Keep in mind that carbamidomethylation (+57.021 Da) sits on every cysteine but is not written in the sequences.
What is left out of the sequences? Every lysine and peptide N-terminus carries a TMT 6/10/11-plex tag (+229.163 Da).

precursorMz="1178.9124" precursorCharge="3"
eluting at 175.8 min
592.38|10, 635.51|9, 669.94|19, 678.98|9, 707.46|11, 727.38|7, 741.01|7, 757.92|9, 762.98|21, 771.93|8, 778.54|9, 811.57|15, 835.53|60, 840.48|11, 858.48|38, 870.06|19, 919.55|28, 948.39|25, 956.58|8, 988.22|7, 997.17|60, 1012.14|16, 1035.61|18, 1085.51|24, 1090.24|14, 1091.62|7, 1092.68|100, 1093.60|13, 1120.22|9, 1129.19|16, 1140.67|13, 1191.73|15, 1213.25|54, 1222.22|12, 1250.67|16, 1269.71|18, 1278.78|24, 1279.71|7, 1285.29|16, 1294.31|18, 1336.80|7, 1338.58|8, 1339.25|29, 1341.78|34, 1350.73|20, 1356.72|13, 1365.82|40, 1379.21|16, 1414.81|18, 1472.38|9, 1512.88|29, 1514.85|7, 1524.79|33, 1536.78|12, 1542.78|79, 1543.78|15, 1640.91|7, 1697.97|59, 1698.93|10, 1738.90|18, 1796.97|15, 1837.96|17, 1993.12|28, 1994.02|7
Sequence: DHASSMPNAESWPVVGQFSSVGSLGADESK
Match confidence: confident
Modified residues: only the fixed ones | Elemental formula: C147[13C]8H238N38[15N]2O52S | Intensity explained: 93% | Bond coverage: 21 of 29 | Protein's organism: Homo sapiens
Labelled peaks:
| m/z | ion |
|---|---|
| 1092.68 | y9 |
| 1542.78 | b12 |
| 997.17 | y18 2+ |
| 835.53 | y6 |
| 1697.97 | y15 |
| 1213.25 | b21-H2O 2+ |
| 1365.82 | y12 |
| 858.48 | b6 |
| 1341.78 | b24-H2O 2+ |
| 1524.79 | b12-H2O |
| 1512.88 | y13 |
| 1339.25 | y24 2+ |
| 1993.12 | y18 |
| 919.55 | b15 2+ |
| 948.39 | b16 2+ or y17 2+ |
| 1085.51 | b18 2+ |
| 1278.78 | y11 |
| 1350.73 | b24 2+ |
| 870.06 | b14 2+ |
| 1269.71 | b10 |
| 1294.31 | b23 2+ |
| 1035.61 | y8 |
| 1414.81 | b26 2+ |
| 1738.90 | b14 |
| 1837.96 | b15 |
| 1129.19 | b19 2+ |
| 1379.21 | b25 2+ |
| 1250.67 | b22 2+ |
| 1012.14 | b17 2+ |
| 1285.29 | b23-H2O 2+ |
| 1191.73 | y10 |
| 1796.97 | y16 |
| 1543.78 | b12 isotope |
| 1090.24 | y19 2+ |
| 1140.67 | b9 |
| 1093.60 | y9 isotope |
| 1356.72 | b11 |
| 1222.22 | b21 2+ |
| 1536.78 | b28 2+ |
| 840.48 | b6-H2O or y15-H2O 2+ |
| 707.46 | y4 |
| 1698.93 | y15 isotope |
| 592.38 | y3 |
| 778.54 | y5 |
| 678.98 | b11 2+ |
| 635.51 | b10 2+ |
| 1120.22 | b19-H2O 2+ |
| 1472.38 | b27 2+ |
| 771.93 | b12 2+ |
| 1338.58 | b11-H2O |
| 727.38 | b5 |
| 988.22 | y18-H2O 2+ |
| 1640.91 | y14 |
| 1279.71 | y11 isotope |
| 1994.02 | y18 isotope |
| 1514.85 | a12 |

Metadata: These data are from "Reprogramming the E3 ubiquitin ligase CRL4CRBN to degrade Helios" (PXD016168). This sample is of Homo sapiens origin. Recorded for this sample: run type: fraction series; strain: Jurkat; material: cells; health: T-cell acute lymphoblastic leukemia cell line; time: 4 hours; tmt channels: vehicle (DMSO) x3, ALV1 1 µM, ALV2 1 µM; fraction: 20. For digestion, trypsin was used. For these measurements the instrument was Orbitrap Fusion Lumos and fragmentation was done by CID. MS2 resolution: low (0.5 m/z tolerance).